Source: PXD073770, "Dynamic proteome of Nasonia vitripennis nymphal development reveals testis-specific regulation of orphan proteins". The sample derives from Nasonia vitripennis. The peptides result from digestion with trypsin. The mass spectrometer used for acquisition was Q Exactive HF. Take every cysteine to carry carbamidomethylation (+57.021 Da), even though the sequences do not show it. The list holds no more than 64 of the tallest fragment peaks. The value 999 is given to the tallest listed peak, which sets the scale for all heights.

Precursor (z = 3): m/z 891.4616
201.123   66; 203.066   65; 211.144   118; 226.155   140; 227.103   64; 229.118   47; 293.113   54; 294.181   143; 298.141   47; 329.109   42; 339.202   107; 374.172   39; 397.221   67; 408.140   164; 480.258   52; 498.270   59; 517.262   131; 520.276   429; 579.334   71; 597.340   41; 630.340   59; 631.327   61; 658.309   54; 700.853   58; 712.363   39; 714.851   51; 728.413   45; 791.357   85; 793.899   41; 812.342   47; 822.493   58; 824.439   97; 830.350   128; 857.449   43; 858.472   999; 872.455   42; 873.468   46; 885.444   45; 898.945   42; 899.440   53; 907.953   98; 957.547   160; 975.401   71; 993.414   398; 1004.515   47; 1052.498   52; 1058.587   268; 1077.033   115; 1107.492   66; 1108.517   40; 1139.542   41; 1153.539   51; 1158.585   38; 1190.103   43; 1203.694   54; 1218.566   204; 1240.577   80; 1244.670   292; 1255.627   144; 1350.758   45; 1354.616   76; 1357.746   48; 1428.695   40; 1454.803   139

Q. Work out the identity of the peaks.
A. 294.181 (y2 +FK), 520.276 (y4 +PE), 858.472 (y7 +PLQ), 957.547 (y8 +V), 1058.587 (y9 +T), 1244.670 (y10 +W), 1357.746 (y11 +I), 1454.803 (y12 +P), 203.066 (b2 +SD), 830.350 (b8), 993.414 (b9 +Y), 1218.566 (b11 +PK), 658.309 (b12++ +P), 1428.695 (b13 +I), 714.851 (b13++), 907.953 (b16++ +WTV), 1077.033 (b19++ +PLQ), 1190.103 (b21++ +PE), 329.109 (b4-H2O), 812.342 (b8-H2O), 975.401 (b9-H2O), 898.945 (b16-H2O++), 899.440 (b16-NH3++), 1004.515 (b18-NH3++), 885.444 (prec-H2O+++), 201.123 (int TV), 211.144 (int PI), 226.155 (int PK), 227.103 (int PE), 293.113 (int EY), 339.202 (int PLQ), 374.172 (int PEF), 397.221 (int PIW), 498.270 (int PIWT), 597.340 (int PIWTV), 712.363 (int PLQPEF)

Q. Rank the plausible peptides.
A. SDSGPEKEYPKPIWTVPLQPEFK
Estimated probability: 99%

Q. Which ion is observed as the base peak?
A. The m/z 858.472 peak is y7, meaning the last 7 residues (PLQPEFK), charge 1+.

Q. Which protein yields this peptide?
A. Titin (A0A7M7QQV0), residues 2873 to 2895; it is shared, with other genes numbering 8.

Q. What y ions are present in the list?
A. y2, y4, y7, y8, y9, y10, y11 and y12.